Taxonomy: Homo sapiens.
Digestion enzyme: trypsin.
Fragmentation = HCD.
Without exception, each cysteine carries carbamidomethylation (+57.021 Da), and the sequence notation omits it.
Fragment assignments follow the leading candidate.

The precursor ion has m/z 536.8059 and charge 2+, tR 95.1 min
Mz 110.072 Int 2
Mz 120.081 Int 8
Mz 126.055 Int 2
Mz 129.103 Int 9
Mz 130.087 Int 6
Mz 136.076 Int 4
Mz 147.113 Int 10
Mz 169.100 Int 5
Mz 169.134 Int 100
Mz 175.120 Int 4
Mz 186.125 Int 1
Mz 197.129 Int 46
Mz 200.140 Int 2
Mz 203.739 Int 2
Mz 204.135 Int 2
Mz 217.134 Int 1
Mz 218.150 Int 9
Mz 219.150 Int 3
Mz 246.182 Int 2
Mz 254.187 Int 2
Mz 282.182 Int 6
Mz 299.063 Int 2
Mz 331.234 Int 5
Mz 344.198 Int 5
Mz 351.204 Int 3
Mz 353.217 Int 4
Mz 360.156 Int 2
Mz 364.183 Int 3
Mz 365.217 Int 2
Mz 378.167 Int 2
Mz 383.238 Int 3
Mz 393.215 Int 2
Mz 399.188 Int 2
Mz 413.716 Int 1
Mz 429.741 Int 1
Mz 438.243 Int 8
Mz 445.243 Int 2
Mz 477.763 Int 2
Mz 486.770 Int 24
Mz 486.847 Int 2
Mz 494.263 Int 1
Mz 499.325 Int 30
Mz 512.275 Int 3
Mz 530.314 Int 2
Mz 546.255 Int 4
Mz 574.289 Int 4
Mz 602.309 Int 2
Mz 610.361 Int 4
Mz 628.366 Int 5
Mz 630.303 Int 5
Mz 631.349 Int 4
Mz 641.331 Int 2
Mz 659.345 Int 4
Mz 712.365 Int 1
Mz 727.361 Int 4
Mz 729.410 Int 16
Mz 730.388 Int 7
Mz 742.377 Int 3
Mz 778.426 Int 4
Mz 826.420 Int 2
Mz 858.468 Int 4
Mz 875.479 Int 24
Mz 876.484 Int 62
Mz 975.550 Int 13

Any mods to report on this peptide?
None to report.

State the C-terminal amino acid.
Lysine, i.e. K.

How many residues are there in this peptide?
10 residues long.

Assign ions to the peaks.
[(147.11, "y1 +K"), (218.15, "y2 +A"), (331.23, "y3 +I"), (499.33, "y5 +PA"), (628.37, "y6 +E"), (729.41, "y7 +T"), (876.48, "y8 +F"), (975.55, "y9 +V"), (197.13, "b2 +PV"), (344.20, "b3 +F"), (445.24, "b4 +T"), (574.29, "b5 +E"), (742.38, "b7 +PA"), (129.10, "y1-H2O"), (130.09, "y1-NH3"), (200.14, "y2-H2O"), (610.36, "y6-H2O"), (858.47, "y8-H2O"), (429.74, "y8-H2O 2+"), (169.13, "a2"), (282.18, "int PAI"), (353.22, "int PAIA"), (360.16, "int FTE-H2O"), (378.17, "int FTE"), (399.19, "int TEPA"), (120.08, "immonium F")]

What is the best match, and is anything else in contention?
{"PVFTEPAIAK": "confident"}

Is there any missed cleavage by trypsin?
No site was missed.

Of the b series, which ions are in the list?
b2, b3, b4, b5 and b7.